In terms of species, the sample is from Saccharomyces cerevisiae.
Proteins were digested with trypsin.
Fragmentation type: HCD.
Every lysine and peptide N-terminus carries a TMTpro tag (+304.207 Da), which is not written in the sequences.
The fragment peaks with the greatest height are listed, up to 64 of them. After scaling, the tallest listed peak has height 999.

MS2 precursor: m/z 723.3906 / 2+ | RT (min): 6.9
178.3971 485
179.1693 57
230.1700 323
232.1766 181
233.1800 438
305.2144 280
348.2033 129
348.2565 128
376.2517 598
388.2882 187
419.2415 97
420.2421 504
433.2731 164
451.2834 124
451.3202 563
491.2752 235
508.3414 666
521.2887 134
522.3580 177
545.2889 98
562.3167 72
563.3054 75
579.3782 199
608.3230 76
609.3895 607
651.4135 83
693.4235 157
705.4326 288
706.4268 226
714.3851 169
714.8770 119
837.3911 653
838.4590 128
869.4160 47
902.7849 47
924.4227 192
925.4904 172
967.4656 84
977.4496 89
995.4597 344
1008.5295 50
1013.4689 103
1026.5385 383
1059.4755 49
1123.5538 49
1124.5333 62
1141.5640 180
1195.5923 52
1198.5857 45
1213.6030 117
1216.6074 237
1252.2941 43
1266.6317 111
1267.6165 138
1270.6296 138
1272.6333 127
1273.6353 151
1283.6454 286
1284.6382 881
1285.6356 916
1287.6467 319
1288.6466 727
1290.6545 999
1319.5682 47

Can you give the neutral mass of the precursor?
A neutral mass of 1444.767 Da follows from (m/z − 1.00728) × 2.

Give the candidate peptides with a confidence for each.
DTSNDSAK, probability 99%

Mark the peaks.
{"b5": 837.3911, "y3": 609.3895, "y1": 451.3202, "b1": 420.2421, "y7": 1026.5385, "b7": 995.4597, "whole tag": 305.2144, "b6": 924.4227, "y2": 522.3580, "y6": 925.4904, "prec-H2O++": 714.3851, "b2": 521.2887, "y5": 838.4590, "prec-NH3++": 714.8770, "b7-H2O": 977.4496, "a7": 967.4656, "b3": 608.3230, "y7-H2O": 1008.5295}

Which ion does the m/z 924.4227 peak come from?
For m/z 924.4227, the assignment is b6: the first 6 residues (DTSNDS), charge 1+.

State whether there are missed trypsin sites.
Missed cleavages: none.

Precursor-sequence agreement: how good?
Computed m/z 723.3900, giving +0.8 ppm error.